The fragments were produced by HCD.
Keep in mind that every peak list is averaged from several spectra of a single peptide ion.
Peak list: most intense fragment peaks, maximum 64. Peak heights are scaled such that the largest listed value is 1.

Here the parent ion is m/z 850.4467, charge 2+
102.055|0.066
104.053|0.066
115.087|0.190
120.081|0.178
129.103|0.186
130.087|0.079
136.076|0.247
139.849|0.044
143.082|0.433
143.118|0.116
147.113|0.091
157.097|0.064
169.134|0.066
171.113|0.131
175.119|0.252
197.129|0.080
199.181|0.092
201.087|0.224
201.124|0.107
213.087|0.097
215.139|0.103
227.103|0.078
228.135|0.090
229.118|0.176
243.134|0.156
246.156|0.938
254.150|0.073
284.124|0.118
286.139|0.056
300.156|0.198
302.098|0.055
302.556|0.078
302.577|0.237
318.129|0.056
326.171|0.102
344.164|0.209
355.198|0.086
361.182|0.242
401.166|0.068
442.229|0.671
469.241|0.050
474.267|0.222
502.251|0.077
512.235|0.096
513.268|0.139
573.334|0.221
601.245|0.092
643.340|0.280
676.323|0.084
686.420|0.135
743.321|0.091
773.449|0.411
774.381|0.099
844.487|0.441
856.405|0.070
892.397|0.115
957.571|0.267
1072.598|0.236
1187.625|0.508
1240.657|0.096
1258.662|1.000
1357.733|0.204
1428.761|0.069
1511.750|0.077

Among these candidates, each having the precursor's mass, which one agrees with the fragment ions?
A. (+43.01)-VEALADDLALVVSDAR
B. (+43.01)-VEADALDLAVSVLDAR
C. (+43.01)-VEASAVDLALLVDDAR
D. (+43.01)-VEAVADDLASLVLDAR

Option D, (+43.01)-VEAVADDLASLVLDAR. The counts of b and y ions that match are 6 for A, 8 for B, 6 for C and 19 for D.

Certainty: 99%
Annotation:
imm. E: 102.055
a1+: 115.087
b1+: 143.082
int(AV-CO): 143.118
int(AV): 171.113
y1+: 175.119
int(EA): 201.087
int(SL): 201.124
int(DL): 229.118
y2+: 246.156
int(VAD): 286.139
int(EAV): 300.156
int(ADD): 302.098
y3+: 361.182
int(VADD): 401.166
b4+: 442.229
y4+: 474.267
b5+: 513.268
y5+: 573.334
y6+: 686.420
b7+: 743.321
y7+: 773.449
y8+: 844.487
b8+: 856.405
y9+: 957.571
y10+: 1072.598
y11+: 1187.625
y12-H2O+: 1240.657
y12+: 1258.662
y13+: 1357.733
y14+: 1428.761